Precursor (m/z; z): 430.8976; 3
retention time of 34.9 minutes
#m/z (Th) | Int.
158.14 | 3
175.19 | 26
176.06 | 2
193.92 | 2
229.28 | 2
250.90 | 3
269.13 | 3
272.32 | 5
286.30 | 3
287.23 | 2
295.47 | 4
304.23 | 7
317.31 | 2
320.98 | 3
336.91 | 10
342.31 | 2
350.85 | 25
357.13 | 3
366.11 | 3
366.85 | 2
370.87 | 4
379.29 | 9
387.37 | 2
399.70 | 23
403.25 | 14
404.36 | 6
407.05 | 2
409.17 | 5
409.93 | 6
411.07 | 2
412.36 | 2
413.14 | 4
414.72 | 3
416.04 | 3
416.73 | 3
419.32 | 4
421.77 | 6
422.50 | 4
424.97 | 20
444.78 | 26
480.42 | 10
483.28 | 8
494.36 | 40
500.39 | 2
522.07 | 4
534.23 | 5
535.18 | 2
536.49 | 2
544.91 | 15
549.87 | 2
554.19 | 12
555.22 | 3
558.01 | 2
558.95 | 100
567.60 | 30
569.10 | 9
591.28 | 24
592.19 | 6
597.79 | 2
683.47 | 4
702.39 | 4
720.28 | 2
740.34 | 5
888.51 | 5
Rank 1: [+229.1629]-RGGAEGMVER
How sure: 99%
Mods: a TMT 6/10/11-plex tag on the N-terminus
Formula: C49[13C]4H92N17[15N]O17S
Share of listed intensity explained: 54%
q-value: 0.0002
Stretches of unproven order: R1-G3
Fragment ions: 158.14: y_1-NH3, 175.19: y_1, 304.23: y_2, 350.85: b_5++, 379.29: b_6++, 403.25: y_3, 444.78: b_7++, 483.28: b_3-NH3, 494.36: b_8++, 500.39: b_3, 534.23: y_4, 535.18: y_4 iso1, 558.95: b_9++, 591.28: y_5, 592.19: y_5 iso1, 720.28: y_6, 888.51: b_7

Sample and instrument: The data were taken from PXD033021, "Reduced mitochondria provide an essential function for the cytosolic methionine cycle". This sample is of Paratrimastix pyriformis origin. Recorded for this sample: material: cells; tmt channels: differential centrifugation subcellular fractions (LOPIT). Protease: trypsin. Spectra were acquired by CID fragmentation; the instrument was Orbitrap Fusion. Fragment m/z values are accurate only to about 0.5.